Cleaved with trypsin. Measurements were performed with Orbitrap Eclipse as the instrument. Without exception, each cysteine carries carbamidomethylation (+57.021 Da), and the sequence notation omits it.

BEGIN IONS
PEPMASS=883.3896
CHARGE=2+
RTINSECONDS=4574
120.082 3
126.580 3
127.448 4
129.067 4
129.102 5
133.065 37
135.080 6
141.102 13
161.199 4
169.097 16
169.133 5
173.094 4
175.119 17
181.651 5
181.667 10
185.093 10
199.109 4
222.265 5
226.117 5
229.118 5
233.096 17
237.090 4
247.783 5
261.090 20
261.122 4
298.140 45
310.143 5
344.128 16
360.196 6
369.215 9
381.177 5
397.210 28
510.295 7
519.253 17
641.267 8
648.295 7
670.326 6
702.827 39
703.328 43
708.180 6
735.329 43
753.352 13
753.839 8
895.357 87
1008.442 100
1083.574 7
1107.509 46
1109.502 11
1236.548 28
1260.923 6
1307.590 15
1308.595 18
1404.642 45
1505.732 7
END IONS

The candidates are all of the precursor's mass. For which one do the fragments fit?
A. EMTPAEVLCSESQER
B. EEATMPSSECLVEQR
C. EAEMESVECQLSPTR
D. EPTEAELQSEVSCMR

Option A, EMTPAEVLCSESQER. How many b and y ions match? 13 for A, 2 for B, 1 for C and 2 for D.

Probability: 99%
Peaks accounted for: 175.119 = y1, 519.253 = y4, 648.295 = y5, 735.329 = y6, 895.357 = y7, 1008.442 = y8, 1107.509 = y9, 1236.548 = y10, 1307.590 = y11, 1404.642 = y12, 702.827 = y12^2, 753.352 = y13^2, 261.090 = b2, 344.128 = b3-H2O, 641.267 = b6-H2O, 233.096 = a2, 141.102 = int. PA-CO, 169.097 = int. PA, 199.109 = int. TP, 229.118 = int. EV, 298.140 = int. PAE, 397.210 = int. PAEV, 510.295 = int. PAEVL, 670.326 = int. PAEVLC, 703.328 = y12^2+i, 1308.595 = y11+i